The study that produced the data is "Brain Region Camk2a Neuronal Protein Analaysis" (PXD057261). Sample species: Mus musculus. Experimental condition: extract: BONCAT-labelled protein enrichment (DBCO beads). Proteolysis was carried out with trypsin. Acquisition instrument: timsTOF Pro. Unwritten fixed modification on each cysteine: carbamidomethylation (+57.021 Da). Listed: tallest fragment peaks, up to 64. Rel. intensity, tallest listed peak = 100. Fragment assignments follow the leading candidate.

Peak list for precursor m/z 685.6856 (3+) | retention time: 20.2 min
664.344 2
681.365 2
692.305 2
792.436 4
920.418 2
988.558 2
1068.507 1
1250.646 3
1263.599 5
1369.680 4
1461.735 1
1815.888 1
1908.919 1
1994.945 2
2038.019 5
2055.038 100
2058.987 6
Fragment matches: y(6) = 692.305, y(8) +DL = 920.418, y(11) +PVF = 1263.599, b(6) = 664.344, b(7) +K = 792.436, b(9) +PV = 988.558, b(11) +FD = 1250.646, b(17) = 1908.919, precursor = 2055.038
Likeliest peptide: (pyro)-QRPEGIKPVFDLGETEEK (fairly high)
PTMs: cyclisation to pyroglutamate on the N-terminus
Formula: C91H143N23O31
Calculated monoisotopic mass: 2054.0320 Da
Mass error: +1.4 ppm
Matched intensity: 84%
Cleavages seen: 7 of 17
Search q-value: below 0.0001
Organism: Mus musculus